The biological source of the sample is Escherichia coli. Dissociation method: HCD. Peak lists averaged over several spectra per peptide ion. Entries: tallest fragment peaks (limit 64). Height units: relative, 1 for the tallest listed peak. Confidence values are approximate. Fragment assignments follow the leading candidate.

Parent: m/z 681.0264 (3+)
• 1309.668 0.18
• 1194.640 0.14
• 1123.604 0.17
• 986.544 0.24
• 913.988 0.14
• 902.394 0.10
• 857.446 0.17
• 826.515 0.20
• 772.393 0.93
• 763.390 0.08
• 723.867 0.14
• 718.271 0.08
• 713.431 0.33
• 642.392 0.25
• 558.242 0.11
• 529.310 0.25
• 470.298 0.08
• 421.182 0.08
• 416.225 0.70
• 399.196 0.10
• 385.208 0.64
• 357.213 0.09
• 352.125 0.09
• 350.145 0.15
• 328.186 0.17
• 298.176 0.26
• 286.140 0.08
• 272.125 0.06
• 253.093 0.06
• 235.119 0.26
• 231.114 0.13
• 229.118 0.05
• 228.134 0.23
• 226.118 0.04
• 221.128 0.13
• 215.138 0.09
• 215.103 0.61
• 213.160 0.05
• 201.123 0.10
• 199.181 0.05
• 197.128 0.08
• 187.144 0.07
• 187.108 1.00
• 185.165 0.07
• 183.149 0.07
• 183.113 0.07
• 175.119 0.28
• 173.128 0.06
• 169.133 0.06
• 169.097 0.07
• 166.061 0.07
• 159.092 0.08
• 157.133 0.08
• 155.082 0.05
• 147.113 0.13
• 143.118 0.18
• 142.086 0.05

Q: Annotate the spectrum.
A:
- 155.082: PG internal
- 175.119: y(1)
- 185.165: VL-28 internal
- 187.108: a(2)
- 213.160: VL internal
- 215.103: b(2)
- 235.119: PH internal
- 253.093: HD internal
- 328.186: b(3)
- 350.145: PHD internal
- 357.213: a(4)
- 385.208: b(4)
- 399.196: y(4)-17
- 416.225: y(4)
- 421.182: PHDA internal
- 529.310: y(5)
- 558.242: PHDAH internal
- 642.392: y(6)
- 713.431: y(7)
- 718.271: PHDAHC(cam) internal
- 723.867: y(13)(2+)
- 763.390: y(14)-18(2+)
- 772.393: y(14)(2+)
- 826.515: y(8)
- 857.446: y(16)(2+)
- 913.988: y(17)(2+)
- 986.544: y(9)
- 1123.604: y(10)
- 1194.640: y(11)
- 1309.668: y(12)

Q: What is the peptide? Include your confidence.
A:
* DVLGIPHDAHC(cam)LALLPGSR | 99%

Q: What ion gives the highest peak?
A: The peak at m/z 187.108 belongs to a(2), i.e. the first 2 residues (DV), charge 1+, minus CO.

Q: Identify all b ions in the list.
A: b2, b3 and b4.